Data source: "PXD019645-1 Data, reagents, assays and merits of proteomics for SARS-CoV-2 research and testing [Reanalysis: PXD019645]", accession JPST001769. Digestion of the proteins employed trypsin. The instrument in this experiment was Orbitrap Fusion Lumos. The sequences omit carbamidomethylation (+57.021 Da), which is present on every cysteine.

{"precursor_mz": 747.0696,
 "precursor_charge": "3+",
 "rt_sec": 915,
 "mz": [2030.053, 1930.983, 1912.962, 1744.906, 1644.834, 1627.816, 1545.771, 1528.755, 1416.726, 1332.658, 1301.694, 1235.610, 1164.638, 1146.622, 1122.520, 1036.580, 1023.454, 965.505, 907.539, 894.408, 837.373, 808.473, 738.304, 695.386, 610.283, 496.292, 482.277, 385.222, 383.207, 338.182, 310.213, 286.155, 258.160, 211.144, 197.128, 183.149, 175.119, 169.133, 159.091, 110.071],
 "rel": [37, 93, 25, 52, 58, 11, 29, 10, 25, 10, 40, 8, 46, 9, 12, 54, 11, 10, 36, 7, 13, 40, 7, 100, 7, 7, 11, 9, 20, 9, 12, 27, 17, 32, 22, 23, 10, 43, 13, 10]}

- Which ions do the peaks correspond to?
  695.386 [y5], 1644.834 [y13], 1036.580 [y8], 1164.638 [y9], 169.133 [int(PV-CO)], 1301.694 [y10], 808.473 [y6], 907.539 [y7], 211.144 [b2], 1545.771 [y12], 286.155 [int(VW)], 1912.962 [y15-NH3], 1416.726 [y11], 183.149 [a2], 197.128 [int(PV)], 383.207 [int(PVW)], 258.160 [int(VW-CO)], 159.091 [imm W], 310.213 [b3], 482.277 [int(PVWV)], 1627.816 [y13-NH3], 1528.755 [y12-NH3], 1332.658 [b11], 175.119 [y1], 965.505 [y15 2+], 110.071 [imm H], 338.182 [y2], 385.222 [int(VWV)], 1146.622 [y9-H2O], 496.292 [b4]

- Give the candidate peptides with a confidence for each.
  LPVWVVEDHQEVLPFIYR
Conf.: 99%